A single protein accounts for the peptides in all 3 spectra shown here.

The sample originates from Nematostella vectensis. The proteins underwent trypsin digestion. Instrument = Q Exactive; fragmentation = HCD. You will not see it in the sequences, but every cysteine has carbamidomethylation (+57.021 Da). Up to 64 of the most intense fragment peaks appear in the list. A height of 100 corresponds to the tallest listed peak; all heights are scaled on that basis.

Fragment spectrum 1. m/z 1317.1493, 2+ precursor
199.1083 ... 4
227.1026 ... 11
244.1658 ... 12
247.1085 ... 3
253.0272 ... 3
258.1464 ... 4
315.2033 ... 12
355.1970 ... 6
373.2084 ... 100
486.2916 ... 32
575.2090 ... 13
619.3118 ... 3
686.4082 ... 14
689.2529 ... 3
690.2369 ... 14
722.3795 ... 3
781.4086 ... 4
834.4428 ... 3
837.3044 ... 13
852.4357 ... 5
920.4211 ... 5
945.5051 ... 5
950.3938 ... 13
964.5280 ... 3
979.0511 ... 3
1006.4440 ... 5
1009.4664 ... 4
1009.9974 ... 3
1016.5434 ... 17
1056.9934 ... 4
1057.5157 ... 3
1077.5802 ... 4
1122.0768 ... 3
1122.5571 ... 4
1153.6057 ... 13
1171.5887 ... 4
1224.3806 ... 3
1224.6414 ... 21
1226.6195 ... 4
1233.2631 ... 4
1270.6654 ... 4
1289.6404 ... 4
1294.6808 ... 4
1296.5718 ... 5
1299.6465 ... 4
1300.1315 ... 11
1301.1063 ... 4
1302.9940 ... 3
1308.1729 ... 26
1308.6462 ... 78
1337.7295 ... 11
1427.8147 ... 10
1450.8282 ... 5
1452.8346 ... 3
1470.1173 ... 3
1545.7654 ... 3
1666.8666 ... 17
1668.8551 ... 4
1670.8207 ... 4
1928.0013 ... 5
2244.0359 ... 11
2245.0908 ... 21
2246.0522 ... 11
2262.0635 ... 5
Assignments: 373.2084 = y3, 1308.6462 = precursor-NH3^2, 486.2916 = y4, 1224.6414 = y11, 1666.8666 = y15, 1016.5434 = y9, 690.2369 = b6-NH3, 686.4082 = y6, 1153.6057 = y10, 575.2090 = b5-NH3, 837.3044 = b7-NH3, 950.3938 = b8-NH3, 1337.7295 = y12, 227.1026 = PE internal, 355.1970 = y3-H2O, 1296.5718 = b11, 945.5051 = y8, 258.1464 = y2-H2O, 199.1083 = PE-CO internal, 1171.5887 = y21^2, 689.2529 = b6-H2O
ID: QYGNEDFLSELIAHACVSILPEK [99%]

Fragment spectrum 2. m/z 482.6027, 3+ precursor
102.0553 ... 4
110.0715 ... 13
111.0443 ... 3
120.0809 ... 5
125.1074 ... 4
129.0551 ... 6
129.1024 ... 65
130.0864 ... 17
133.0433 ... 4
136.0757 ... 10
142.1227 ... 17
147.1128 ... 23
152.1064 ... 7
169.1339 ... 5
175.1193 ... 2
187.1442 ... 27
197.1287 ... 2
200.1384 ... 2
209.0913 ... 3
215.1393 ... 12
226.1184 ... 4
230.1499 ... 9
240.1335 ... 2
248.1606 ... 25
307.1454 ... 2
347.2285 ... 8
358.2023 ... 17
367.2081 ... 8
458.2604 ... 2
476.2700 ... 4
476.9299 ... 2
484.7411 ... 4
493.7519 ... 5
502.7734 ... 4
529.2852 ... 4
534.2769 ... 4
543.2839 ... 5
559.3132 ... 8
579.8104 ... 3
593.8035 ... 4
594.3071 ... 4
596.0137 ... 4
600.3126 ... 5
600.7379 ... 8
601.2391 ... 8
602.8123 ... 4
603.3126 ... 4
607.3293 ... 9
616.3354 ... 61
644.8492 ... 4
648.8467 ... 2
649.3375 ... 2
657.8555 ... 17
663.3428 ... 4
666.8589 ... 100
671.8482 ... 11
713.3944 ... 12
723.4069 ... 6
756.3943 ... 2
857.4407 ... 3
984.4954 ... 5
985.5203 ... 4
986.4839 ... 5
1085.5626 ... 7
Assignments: 666.8589 = y11^2, 129.1024 = y1-H2O, 616.3354 = y10^2, 187.1442 = a2, 248.1606 = y2, 147.1128 = y1, 130.0864 = y1-NH3, 358.2023 = y6-H2O^2, 657.8555 = y11-H2O^2, 215.1393 = b2, 713.3944 = b6, 230.1499 = y2-H2O, 607.3293 = y10-H2O^2, 347.2285 = y3, 559.3132 = y9^2, 367.2081 = y6^2, 502.7734 = y8^2, 102.0553 = immonium E, 476.2700 = y4, 197.1287 = b2-H2O, 458.2604 = y4-H2O, 476.9299 = precursor-NH3^3
ID: LTNIRDEKEVTK [99%]

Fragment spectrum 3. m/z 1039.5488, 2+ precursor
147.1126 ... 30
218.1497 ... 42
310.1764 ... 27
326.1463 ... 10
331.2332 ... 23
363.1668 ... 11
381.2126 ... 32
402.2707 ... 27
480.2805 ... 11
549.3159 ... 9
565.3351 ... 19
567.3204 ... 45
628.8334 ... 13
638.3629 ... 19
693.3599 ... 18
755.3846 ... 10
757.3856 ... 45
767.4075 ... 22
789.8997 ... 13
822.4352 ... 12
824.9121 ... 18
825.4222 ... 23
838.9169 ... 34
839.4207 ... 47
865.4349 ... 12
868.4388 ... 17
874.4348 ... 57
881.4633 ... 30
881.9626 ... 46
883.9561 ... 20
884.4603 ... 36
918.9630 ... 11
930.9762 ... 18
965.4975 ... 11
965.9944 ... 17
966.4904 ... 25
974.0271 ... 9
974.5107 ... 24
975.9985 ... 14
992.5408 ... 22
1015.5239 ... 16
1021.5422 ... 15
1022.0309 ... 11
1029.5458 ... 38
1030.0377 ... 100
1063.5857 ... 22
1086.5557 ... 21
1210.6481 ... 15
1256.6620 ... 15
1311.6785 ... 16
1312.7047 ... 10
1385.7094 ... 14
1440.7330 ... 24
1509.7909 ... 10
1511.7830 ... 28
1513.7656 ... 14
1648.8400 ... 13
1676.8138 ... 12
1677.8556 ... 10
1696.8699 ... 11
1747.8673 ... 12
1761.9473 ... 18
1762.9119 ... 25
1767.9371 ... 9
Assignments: 874.4348 = b16^2, 839.4207 = b15^2 M+1, 567.3204 = b5, 757.3856 = b14^2, 218.1497 = y2, 838.9169 = b15^2, 147.1126 = y1, 1511.7830 = y14, 402.2707 = y4, 966.4904 = b18^2, 1440.7330 = y13, 331.2332 = y3, 1063.5857 = y10, 767.4075 = b7, 992.5408 = y9, 1086.5557 = b10, 638.3629 = b6, 565.3351 = y5, 930.9762 = b17^2, 693.3599 = b13^2, 824.9121 = y15^2, 1015.5239 = b9, 1311.6785 = y12, 1210.6481 = y11, 1256.6620 = b12, 1513.7656 = b14, 1385.7094 = b13, 1648.8400 = y15, 628.8334 = b12^2, 822.4352 = y7, 1676.8138 = b15, 865.4349 = b16-H2O^2, 1747.8673 = b16, 363.1668 = QYA internal, 918.9630 = y17^2, 326.1463 = TSH internal, 549.3159 = b5-H2O
ID: KLTSHAETFAGLEQYAIAK [99%]

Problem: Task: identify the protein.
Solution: T-complex protein 1 subunit theta (NEMVEDRAFT_v1g244189, A7SBU6).

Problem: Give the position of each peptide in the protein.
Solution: LTNIRDEKEVTK (150-161), QYGNEDFLSELIAHACVSILPEK (171-193), KLTSHAETFAGLEQYAIAK (421-439).

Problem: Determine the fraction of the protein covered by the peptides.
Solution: 10% coverage, from 54 of 543 residues.